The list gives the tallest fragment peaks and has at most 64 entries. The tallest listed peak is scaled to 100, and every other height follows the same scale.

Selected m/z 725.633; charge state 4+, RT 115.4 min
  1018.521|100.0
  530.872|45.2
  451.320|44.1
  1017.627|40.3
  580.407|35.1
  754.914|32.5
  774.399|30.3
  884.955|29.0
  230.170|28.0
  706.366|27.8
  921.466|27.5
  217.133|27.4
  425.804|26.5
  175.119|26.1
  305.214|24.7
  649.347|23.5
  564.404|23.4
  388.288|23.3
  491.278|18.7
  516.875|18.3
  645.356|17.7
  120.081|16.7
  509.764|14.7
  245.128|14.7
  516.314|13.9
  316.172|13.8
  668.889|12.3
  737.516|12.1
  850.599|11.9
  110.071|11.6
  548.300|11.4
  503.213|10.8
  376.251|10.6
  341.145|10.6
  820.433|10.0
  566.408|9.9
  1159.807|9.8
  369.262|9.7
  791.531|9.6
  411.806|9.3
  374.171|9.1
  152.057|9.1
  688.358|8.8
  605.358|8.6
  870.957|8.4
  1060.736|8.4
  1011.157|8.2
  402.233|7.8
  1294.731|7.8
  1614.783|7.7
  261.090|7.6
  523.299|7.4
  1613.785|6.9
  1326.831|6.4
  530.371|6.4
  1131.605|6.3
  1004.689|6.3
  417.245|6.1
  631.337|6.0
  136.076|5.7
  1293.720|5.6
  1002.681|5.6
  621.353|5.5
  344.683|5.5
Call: [TMTpro]-ADGTGPTK[TMTpro]GDMEIPFEEVLER (confident)
Calculated monoisotopic mass: 2898.4930 Da
Intensity explained: 52%
Bonds covered: 16 of 20
Protein's organism: Homo sapiens
Neutral mass: 2898.503 Da
Fragment matches:
- immonium F, 120.081
- y(1), 175.119
- int. PF-28, 217.133
- int. PF, 245.128
- int. ME, 261.090
- cleaved tag, 305.214
- int. MEI, 374.171
- b(1), 376.251
- y(3), 417.245
- b(2), 491.278
- int. PFEE, 503.213
- y(8)^2, 509.764
- y(4), 516.314
- b(3), 548.300
- int. K[TMTpro]GD, 605.358
- a(4), 621.353
- b(4)-18, 631.337
- y(5), 645.356
- b(4), 649.347
- b(8)^2, 668.889
- b(5)-18, 688.358
- b(5), 706.366
- b(10)^2, 754.914
- y(6), 774.399
- b(11)^2, 820.433
- b(12)^2, 884.955
- y(7), 921.466
- y(8), 1018.521
- y(9), 1131.605

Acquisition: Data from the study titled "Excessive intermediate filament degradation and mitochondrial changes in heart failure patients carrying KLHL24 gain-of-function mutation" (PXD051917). Species: Homo sapiens. Protease: trypsin. Data were collected with HCD fragmentation on Orbitrap Exploris 480.